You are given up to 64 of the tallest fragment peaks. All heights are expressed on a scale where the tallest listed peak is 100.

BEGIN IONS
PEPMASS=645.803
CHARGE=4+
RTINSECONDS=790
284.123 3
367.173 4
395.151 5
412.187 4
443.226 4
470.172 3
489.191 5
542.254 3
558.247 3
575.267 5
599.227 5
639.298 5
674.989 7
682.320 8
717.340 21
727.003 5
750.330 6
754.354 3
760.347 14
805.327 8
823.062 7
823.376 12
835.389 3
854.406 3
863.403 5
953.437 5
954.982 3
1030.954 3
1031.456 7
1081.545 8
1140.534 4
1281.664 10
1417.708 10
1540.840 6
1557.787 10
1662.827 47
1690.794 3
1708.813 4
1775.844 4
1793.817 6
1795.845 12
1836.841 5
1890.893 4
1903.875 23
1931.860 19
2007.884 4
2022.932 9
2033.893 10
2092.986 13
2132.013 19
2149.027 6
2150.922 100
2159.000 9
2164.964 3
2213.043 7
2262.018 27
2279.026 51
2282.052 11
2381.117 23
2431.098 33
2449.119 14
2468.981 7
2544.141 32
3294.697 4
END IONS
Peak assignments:
mz,ion
443.226,y4
558.247,y5 +D
1662.827,y14
2092.986,y18
717.340,y19+++ +G
2279.026,y20 +E
760.347,y20+++
823.062,y22+++ +ST
750.330,b14++
2022.932,b18
674.989,b18+++
1775.844,y15-H2O
1890.893,y16-NH3
2132.013,y19-H2O
2262.018,y20-NH3
2449.119,y22-H2O
284.123,b3-H2O
Peptide candidates:
1. [Acetyl]-ASTEGANNMPKQVEVRMHDSHLS	fairly high, 90%
Formula: C105H170N34O38S2 | Calculated monoisotopic mass: 2579.1857 Da | Explained intensity: 35% | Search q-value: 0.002 | Source protein: Excitatory amino acid transporter 2 (Slc1a2, P43006) | Order taken from the database: S2-T3, A6-M9, P10-E14, V15-H18, S20-S23

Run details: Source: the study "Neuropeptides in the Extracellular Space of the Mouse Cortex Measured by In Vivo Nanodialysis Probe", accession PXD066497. The sample comes from Mus musculus. Protease: none. Instrument | timsTOF Pro.